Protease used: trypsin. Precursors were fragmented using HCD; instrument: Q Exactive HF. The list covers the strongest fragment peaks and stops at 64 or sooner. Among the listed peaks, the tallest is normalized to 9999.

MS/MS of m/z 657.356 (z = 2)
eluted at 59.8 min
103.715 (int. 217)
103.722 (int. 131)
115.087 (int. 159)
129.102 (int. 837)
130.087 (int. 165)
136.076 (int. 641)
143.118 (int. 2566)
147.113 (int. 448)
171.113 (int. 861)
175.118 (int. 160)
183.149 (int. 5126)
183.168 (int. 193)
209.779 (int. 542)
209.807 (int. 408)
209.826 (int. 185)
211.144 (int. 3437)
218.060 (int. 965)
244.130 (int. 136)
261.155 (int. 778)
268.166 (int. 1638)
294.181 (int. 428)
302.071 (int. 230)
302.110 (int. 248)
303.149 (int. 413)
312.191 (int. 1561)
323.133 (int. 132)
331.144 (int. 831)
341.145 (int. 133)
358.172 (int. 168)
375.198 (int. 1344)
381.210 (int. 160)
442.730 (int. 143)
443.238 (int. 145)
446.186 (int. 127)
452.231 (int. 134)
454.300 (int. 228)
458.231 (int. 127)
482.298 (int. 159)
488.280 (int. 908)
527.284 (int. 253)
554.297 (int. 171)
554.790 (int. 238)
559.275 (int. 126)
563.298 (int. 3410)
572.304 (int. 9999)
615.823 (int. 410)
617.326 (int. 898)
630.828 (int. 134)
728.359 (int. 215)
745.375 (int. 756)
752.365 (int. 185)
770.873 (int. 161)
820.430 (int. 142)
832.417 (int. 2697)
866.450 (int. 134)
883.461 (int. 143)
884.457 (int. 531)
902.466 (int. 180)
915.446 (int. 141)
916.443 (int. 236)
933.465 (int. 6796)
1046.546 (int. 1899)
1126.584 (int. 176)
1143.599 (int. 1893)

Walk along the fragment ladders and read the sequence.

The precursor has m/z 657.356 and charge 2+, which gives a neutral mass of 1312.697 Da.

y ladder as read from the C-terminus, with water plus a proton (19.018) as the base:
y1 147.113: +128.095 = K
y2 261.155: +114.042 = N
y3 375.198: +114.043 = N
y4 488.280: +113.082 = L/I
y5 617.326: +129.046 = E
y7 832.417: +215.091 = perhaps N + T, or Q + S (order unknown)
y8 933.465: +101.048 = T
y9 1046.546: +113.081 = L/I
y10 1143.599: +97.053 = P
From the end of the y ladder to the whole peptide (MH+): 170.11 = perhaps A + V, or G + L/I (order unknown)

Here is the b series, read from the N-terminus and starting from a proton (1.007):
b2 171.113: +170.106 = perhaps A + V, or G + L/I (order unknown)
b3 268.166: +97.053 = P
b5 482.298: +214.132 = perhaps L/I + T (order unknown)

Reading, N- to C-terminus: <170.106>PLT<215.091>ELNNK (unresolved stretches are given as masses). Mass does not tell L from I, so L stands for either.

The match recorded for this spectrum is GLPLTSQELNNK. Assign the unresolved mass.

GL accounts for the 170.106 gap (calc. 170.106).
SQ accounts for the 215.091 gap (calc. 215.091).
The peptide's calculated mass is 1312.699 Da.

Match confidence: firm, 99%
Marked peaks:
y1-H2O	129.102
y1-NH3	130.087
a2	143.118
y1	147.113
b2	171.113
internal-LP-CO	183.149
internal-LP	211.144
y2-NH3	244.130
y2	261.155
b3	268.166
internal-PLT-H2O	294.181
internal-PLT	312.191
y3-NH3	358.172
y3	375.198
internal-TSQE	446.186
a5	454.300
y8-H2O 2+	458.231
b5	482.298
y4	488.280
internal-PLTSQ	527.284
y10-H2O 2+	563.298
y10 2+	572.304
y5	617.326
y6-NH3	728.359
y7	832.417
y8-H2O	915.446
y8-NH3	916.443
y8	933.465
y9	1046.546
y10-NH3	1126.584
y10	1143.599